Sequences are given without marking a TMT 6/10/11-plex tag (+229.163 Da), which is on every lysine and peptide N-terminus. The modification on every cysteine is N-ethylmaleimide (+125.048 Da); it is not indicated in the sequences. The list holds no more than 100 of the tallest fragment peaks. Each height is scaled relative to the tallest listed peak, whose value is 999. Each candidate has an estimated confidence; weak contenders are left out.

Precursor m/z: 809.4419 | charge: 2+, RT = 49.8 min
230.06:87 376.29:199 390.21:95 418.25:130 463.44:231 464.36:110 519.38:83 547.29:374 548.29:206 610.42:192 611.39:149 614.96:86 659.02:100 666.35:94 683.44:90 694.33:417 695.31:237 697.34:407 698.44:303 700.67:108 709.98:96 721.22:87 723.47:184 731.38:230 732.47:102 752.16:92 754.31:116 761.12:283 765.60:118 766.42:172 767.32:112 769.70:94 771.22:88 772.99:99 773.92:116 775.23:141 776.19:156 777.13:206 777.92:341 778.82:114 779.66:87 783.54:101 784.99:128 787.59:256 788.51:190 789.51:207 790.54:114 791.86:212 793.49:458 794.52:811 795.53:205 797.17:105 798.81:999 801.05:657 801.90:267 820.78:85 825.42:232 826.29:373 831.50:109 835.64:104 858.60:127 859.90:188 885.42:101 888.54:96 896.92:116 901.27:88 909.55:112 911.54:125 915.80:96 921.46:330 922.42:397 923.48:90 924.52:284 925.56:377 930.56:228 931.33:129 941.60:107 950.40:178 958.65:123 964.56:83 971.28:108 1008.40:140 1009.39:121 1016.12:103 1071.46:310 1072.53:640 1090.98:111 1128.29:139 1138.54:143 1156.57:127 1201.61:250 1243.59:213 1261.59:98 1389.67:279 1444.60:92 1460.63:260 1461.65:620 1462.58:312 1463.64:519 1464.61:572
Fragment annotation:
| m/z | ion |
|---|---|
| 376.29 | y1 +K |
| 463.44 | y2 +S |
| 610.42 | y3 +F |
| 697.34 | y4 +S |
| 825.42 | y5 +Q |
| 924.52 | y6 +V |
| 1071.46 | y7 +F |
| 418.25 | b2 +GM |
| 547.29 | b3 +E |
| 694.33 | b4 +F |
| 793.49 | b5 +V |
| 921.46 | b6 +Q |
| 1008.40 | b7 +S |
| 1138.54 | b8-NH3 |
| 390.21 | a2 |
| 666.35 | a4 or y9^2 |
| 695.31 | b4+i |
Best candidate: GMEFVQSFSK (0.99)
Modifications: only the fixed ones | Intensity explained: 20% | Bond coverage: 8 of 9 | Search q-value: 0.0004 | Protein: E3 ubiquitin-protein ligase RNF213 (Rnf213, E9Q555) | Species: Mus musculus | Residues the ladder does not order: G1-M2

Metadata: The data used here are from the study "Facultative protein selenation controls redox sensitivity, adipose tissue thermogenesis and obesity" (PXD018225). The analysed material came from Mus musculus. The protein sample was treated with trypsin for digestion. Spectra were acquired by CID fragmentation; the instrument was LTQ Orbitrap Velos. Fragment tolerance: 0.5 m/z.